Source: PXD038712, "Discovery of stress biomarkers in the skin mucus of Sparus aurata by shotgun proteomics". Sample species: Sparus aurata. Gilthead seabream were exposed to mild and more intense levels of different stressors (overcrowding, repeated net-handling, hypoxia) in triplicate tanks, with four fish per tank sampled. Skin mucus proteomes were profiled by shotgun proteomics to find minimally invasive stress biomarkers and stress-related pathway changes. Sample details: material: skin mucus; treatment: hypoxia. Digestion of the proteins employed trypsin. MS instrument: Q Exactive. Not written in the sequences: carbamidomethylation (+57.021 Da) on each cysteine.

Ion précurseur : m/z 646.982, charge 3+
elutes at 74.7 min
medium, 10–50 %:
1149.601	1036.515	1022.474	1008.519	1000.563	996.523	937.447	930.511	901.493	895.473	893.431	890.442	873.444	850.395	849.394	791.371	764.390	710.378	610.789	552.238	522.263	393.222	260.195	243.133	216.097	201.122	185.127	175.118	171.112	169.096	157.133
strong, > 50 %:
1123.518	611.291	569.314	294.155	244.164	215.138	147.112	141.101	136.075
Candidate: IEGDHIVCAAYSHELPK
Conf.: high
Elemental formula: C85H131N23O27S
Calculated mass: 1937.9305 Da
Matched intensity: 28%
Species: Sparus aurata
Measured neutral mass: 1937.924 Da
Annotation: {"Imm-Y": 136.075, "y1": 147.112, "a2": 215.138, "b2": 243.133, "y2": 244.164, "b5": 552.238, "y6": 710.378, "b7": 764.390, "y7": 873.444}